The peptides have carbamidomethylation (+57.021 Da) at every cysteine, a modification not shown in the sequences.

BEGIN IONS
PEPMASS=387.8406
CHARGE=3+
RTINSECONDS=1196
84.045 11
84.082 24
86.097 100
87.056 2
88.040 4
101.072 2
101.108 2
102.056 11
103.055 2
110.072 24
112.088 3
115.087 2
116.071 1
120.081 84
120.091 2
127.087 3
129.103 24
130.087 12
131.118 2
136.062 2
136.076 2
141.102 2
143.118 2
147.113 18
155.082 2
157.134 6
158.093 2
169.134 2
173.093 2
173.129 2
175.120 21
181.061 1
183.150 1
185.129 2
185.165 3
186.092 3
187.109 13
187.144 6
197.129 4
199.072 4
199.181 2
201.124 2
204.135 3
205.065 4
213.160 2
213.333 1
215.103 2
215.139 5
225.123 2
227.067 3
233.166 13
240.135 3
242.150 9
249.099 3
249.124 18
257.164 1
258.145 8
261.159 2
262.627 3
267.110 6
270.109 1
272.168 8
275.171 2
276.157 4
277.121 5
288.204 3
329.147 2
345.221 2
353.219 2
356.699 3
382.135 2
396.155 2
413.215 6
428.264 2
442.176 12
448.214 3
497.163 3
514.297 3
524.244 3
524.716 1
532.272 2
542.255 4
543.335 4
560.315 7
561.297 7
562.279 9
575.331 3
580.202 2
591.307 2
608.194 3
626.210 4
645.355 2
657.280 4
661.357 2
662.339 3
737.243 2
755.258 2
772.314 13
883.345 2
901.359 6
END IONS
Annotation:
- y1+, 147.113
- y2+, 276.157
- y3+, 413.215
- y4+, 542.255
- y5+, 657.280
- y5++, 329.147
- y6+, 772.314
- y7+, 901.359
- y8++, 524.716
- b2+, 261.159
- y1-H2O+, 129.103
- y1-NH3+, 130.087
- y2-H2O+, 258.145
- y4-H2O+, 524.244
- y4-H2O++, 262.627
- y7-H2O+, 883.345
- y7-H2O++, 442.176
- a2+, 233.166
- internal EH-H2O, 249.099
- internal FE-CO, 249.124
- internal EH, 267.110
- internal FE, 277.121
- internal DEH, 382.135
- internal EHE, 396.155
- internal DDEH, 497.163
- immonium E-H2O, 84.045
- immonium K-NH3, 84.082
- immonium L/I, 86.097
- immonium D, 88.040
- immonium K, 101.108
- immonium E, 102.056
- immonium H, 110.072
- immonium F, 120.081
Proposed peptide: LFEDDEHEK [high]
PTMs: none
Chemical formula: C50H72N12O20
Calculated monoisotopic mass: 1160.4986 Da
Share of listed intensity explained: 66%
Cleavages seen: 8 of 8
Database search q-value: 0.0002
Protein match: PALM2-AKAP2 fusion protein (PALM2AKAP2, Q9Y2D5)
Species: Homo sapiens
Stretches of unproven order: none

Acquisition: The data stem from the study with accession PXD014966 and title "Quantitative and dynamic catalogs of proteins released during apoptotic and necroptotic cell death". Source organism: Homo sapiens. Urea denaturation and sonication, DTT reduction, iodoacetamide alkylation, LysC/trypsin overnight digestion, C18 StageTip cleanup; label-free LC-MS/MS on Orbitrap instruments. Recorded for this sample: time: 1 h; method: label-free. The protease used was trypsin. Fragmentation type: HCD.